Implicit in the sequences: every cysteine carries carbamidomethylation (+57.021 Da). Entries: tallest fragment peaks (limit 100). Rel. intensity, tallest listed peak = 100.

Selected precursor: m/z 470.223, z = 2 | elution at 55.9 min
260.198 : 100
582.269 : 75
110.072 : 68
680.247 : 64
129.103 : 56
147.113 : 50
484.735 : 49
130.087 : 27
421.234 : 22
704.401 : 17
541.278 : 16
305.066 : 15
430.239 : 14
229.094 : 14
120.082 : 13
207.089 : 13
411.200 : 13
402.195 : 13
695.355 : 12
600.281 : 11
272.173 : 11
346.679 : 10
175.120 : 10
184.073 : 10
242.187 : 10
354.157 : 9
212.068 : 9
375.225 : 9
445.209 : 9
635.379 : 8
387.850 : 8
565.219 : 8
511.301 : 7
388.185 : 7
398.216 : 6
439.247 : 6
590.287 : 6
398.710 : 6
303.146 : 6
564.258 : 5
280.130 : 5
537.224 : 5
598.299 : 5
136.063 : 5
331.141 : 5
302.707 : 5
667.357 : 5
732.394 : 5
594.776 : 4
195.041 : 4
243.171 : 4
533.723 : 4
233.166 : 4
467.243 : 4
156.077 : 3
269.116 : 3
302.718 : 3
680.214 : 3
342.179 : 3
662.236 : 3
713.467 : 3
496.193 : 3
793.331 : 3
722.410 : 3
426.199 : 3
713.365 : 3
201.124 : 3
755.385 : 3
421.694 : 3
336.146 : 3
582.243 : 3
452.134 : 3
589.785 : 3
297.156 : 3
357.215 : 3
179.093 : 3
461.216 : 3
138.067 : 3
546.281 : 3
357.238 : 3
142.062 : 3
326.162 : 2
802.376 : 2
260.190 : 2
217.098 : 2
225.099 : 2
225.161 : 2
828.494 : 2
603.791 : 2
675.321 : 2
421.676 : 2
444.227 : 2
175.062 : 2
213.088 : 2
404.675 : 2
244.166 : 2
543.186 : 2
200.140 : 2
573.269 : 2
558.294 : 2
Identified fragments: 147.113: y1, 260.198: y2, 375.225: y3, 635.379: y5, 802.376: y6, 305.066: b2, 452.134: b3, 565.219: b4, 680.247: b5, 793.331: b6, 129.103: y1-18, 130.087: y1-17, 242.187: y2-18, 243.171: y2-17, 357.215: y3-18, 704.401: y6-98, 207.089: b2-98, 354.157: b3-98, 467.243: b4-98, 582.269: b5-98, 662.236: b5-18, 695.355: b6-98, 537.224: a4, 421.234: precursor-98^2, 461.216: precursor-18^2, 543.186: internal-S[Phospho]FID, 110.072: imm H, 120.082: imm F
Proposed peptide: HS[Phospho]FIDLK (0.85); else HS[Phospho]FLDLK (0.15)
Mass alone cannot separate the I and L versions.
PTMs: phosphorylation on S2; Formula: C40H63N10O14P; Explained intensity: 61%; Residues whose order the peaks leave open: none

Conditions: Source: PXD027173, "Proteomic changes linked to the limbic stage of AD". Sampled organism(s): Homo sapiens. Conditions of this sample: material: brain tissue, perirhinal cortex; clinical group: Alzheimer's disease (Braak stage III-IV); extract: Fe(III)-IMAC phosphopeptide enrichment. Protease used: trypsin. The instrument in this experiment was Q Exactive HF; ions were fragmented by HCD.